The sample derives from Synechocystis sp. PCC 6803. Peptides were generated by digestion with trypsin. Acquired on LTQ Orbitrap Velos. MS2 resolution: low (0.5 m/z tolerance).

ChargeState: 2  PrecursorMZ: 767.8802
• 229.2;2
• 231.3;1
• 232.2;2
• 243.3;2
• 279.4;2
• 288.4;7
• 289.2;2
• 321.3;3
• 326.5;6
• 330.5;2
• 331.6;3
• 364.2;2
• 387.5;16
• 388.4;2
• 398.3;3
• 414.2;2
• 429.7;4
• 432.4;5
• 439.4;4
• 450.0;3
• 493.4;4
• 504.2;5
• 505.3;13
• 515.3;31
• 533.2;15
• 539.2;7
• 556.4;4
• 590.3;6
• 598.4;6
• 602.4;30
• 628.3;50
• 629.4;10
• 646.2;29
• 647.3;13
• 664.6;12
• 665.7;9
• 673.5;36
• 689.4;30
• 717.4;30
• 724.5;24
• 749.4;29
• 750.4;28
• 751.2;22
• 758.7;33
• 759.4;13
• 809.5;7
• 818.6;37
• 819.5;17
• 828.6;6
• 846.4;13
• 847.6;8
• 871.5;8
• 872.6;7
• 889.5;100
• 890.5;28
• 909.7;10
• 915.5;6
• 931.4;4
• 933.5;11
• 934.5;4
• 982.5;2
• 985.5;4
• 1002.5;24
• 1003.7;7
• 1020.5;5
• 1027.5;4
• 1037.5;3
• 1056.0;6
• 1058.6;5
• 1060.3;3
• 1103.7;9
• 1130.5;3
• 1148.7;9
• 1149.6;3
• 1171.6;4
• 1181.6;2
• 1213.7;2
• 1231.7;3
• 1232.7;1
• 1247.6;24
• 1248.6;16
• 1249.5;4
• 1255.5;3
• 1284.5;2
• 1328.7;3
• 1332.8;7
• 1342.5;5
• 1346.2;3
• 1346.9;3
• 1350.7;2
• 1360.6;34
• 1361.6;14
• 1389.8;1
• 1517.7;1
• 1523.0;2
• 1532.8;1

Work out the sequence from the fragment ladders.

In neutral form, the 2+ precursor at m/z 767.8802 has a mass of 1533.746 Da.

Series: y; read from: C-terminus; start: water plus a proton (19.018):
y2 288.4: +269.4 = a gap (could be L/I + R, in either order)
y3 387.5: +99.1 = V
y4 515.3: +127.8 = K/Q
y5 602.4: +87.1 = S
y6 689.4: +87.0 = S
y7 818.6: +129.2 = E
y8 889.5: +70.9 = A
y9 1002.5: +113.0 = L/I
y10 1103.7: +101.2 = T
y11 1231.7: +128.0 = K/Q
Remaining mass between the last y ion and MH+: 303.1 = a gap (could be F + R, or M(+15.99) + R, in either order)

b-ion series, N-terminus onward, starting at 1.007 (a proton):
b? 533.2: +532.2 = a gap, not read here
b? 646.2: +113.0 = L/I
b? 717.4: +71.2 = A
b? 846.4: +129.0 = E
b? 933.5: +87.1 = S
b? 1020.5: +87.0 = S
b? 1247.6: +227.1 = a gap (could be A + R, or K/Q + V, or L/I + N, in either order)
b? 1360.6: +113.0 = L/I
Step from the final b ion to the whole peptide (MH+ - H2O): 156.1 = R

What the steps support is <303.1>(K/Q)TLAESS(K/Q)VLR; they leave the rest open. I and L are not distinguished.

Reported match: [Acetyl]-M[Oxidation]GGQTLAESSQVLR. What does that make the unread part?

303.1 = [Acetyl]-M[Oxidation]GG (calculated 303.089)
Whole peptide: calculated 1533.746 Da, measured 1533.746.

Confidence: near certain, 99%
Annotated peaks: b2-18 = 229.2 | y2 = 288.4 | y3 = 387.5 | y3 13C = 388.4 | b4-18 = 414.2 | a5 = 505.3 | y4 = 515.3 | b5 = 533.2 | y5 = 602.4 | b6-18 = 628.3 | b6-18 13C = 629.4 | b6 = 646.2 | b6 13C = 647.3 | y13(2+) = 673.5 | y6 = 689.4 | b7 = 717.4 | p-18(2+) = 758.7 | y7 = 818.6 | y7 13C = 819.5 | b8 = 846.4 | b8 13C = 847.6 | y8-18 = 871.5 | y8 = 889.5 | y8 13C = 890.5 | b9-18 = 915.5 | b9 = 933.5 | b9 13C = 934.5 | y9-17 = 985.5 | y9 = 1002.5 | y9 13C = 1003.7 | b10 = 1020.5 | y10 = 1103.7 | b11-18 = 1130.5 | y11-18 = 1213.7 | y11 = 1231.7 | y11 13C = 1232.7 | b12 = 1247.6 | b12 13C = 1248.6 | y13-17 = 1328.7 | b13 = 1360.6 | b13 13C = 1361.6